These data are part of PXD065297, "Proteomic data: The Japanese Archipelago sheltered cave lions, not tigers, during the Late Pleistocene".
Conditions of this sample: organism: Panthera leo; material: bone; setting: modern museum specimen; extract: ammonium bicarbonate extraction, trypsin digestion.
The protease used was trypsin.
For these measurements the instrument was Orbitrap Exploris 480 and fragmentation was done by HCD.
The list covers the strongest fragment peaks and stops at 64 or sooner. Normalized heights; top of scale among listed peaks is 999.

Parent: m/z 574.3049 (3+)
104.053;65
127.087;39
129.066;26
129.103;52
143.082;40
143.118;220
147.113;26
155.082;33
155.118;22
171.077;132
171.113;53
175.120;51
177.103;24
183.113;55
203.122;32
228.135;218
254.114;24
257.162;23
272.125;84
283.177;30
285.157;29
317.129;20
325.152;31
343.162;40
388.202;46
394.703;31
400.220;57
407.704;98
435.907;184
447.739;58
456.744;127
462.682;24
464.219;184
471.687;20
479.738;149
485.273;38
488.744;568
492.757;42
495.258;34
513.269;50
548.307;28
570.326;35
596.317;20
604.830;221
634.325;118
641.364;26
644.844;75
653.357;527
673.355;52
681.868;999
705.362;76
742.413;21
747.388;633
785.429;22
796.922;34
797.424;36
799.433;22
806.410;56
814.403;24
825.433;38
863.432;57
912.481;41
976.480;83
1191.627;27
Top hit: AGVMGPP[Oxidation]GPRGATGPAGVR, 0.90
Calculated monoisotopic mass: 1719.8839 Da
Mass error: +5.2 ppm
Share of listed intensity explained: 62%
Cleavages seen: 9 of 18
Precursor neutral mass: 1719.893 Da
Peak assignments: 104.053 is imm. M, 127.087 is int. GP-CO, 129.066 is b2, 143.082 is int. P[Oxidation]G-CO, 155.082 is int. GP, 171.077 is int. P[Oxidation]G, 175.120 is y1, 228.135 is b3, 257.162 is y2-NH3, 325.152 is int. GPP[Oxidation]G, 488.744 is b11-NH3^2+, 548.307 is y12^2+, 596.317 is y13-NH3^2+, 604.830 is y13^2+, 644.844 is y14-NH3^2+, 653.357 is y14^2+, 673.355 is y15-NH3^2+, 681.868 is y15^2+, 747.388 is y16^2+, 785.429 is y9, 796.922 is y17^2+, 797.424 is y17^2+ isotope, 825.433 is y18^2+, 1191.627 is y13-NH3